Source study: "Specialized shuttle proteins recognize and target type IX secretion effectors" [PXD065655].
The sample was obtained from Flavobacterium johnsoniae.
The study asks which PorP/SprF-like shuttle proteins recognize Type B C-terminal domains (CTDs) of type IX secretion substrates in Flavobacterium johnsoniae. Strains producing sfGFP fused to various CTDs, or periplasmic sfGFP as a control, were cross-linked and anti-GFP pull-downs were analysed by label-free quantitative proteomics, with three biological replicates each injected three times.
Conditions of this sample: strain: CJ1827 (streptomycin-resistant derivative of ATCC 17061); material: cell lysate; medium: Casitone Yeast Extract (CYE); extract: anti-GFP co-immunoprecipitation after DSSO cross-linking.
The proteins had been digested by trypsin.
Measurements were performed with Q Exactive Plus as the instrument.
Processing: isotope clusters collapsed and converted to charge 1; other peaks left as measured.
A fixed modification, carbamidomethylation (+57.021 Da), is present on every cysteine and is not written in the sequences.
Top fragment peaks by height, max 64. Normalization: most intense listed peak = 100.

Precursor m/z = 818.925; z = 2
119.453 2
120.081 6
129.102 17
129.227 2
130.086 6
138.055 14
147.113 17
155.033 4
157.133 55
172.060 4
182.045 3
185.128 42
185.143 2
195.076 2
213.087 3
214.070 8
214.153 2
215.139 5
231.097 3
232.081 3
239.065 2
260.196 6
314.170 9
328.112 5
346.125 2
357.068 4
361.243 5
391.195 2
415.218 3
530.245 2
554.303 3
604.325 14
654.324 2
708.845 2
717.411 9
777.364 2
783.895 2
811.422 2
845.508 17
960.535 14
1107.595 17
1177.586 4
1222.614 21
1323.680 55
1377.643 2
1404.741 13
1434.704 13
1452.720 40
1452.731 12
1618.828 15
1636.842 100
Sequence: AIETDFDKINETLK
P(correct): 99%
Modifications: none; Intensity explained: 82%; Bonds covered: 11 of 13; Precursor neutral mass: 1635.835 Da; Order taken from the database: A1-I2, N10-E11
Peaks accounted for: y1+ 147.113, y2+ 260.196, y3+ 361.243, y5+ 604.325, y6+ 717.411, y7+ 845.508, y8+ 960.535, y9+ 1107.595, y9++ 554.303, y10+ 1222.614, y11+ 1323.680, y12+ 1452.720, b2+ 185.128, b3+ 314.170, b4+ 415.218, b5+ 530.245, b12+ 1377.643, y1-H2O+ 129.102, y1-NH3+ 130.086, y12-H2O+ 1434.704, a2+ 157.133, prec+ 1636.842, int. ET-H2O 213.087, int. TL 215.139, int. ET 231.097, int. ETD-H2O 328.112, int. ETD 346.125, int. FDK 391.195, imm(F) 120.081